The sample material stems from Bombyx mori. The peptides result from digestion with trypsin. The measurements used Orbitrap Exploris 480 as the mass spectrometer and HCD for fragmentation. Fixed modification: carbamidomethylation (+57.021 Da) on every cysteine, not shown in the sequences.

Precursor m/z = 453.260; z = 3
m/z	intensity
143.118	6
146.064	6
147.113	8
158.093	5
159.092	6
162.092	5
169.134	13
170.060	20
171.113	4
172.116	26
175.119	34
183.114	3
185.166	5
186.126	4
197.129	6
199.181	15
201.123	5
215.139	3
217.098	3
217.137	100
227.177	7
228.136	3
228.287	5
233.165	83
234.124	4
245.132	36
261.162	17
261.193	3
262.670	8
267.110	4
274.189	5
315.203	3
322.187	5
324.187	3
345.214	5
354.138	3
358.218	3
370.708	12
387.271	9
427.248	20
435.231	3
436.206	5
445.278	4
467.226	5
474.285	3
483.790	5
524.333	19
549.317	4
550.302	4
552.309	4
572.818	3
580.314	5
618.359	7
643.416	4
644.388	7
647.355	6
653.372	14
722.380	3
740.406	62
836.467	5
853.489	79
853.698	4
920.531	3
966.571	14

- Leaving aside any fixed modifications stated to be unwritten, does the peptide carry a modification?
  Nope.

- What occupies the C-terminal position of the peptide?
  Arginine, symbol R.

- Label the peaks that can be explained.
  158.093 is y1-NH3, 175.119 is y1, 183.114 is internal LS-H2O, 199.181 is internal IL-CO, 201.123 is internal LS, 217.137 is internal IM-CO, 227.177 is internal IL, 233.165 is a2, 245.132 is internal IM, 261.162 is b2, 262.670 is y4^2, 267.110 is internal EH, 274.189 is y2, 354.138 is internal SEH, 358.218 is internal IMI, 370.708 is y6^2, 387.271 is y3, 427.248 is y7^2, 467.226 is internal LSEH, 483.790 is y8^2, 524.333 is y4, 549.317 is y9^2, 618.359 is b5, 653.372 is y5, 740.406 is y6, 836.467 is y7-NH3, 853.489 is y7, 966.571 is y8

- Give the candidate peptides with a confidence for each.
  FIMILSEHLVR
Assignment confidence: 0.99
Also possible: -

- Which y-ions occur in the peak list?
  y1, y2, y3, y4, y5, y6, y7, y8 and y9.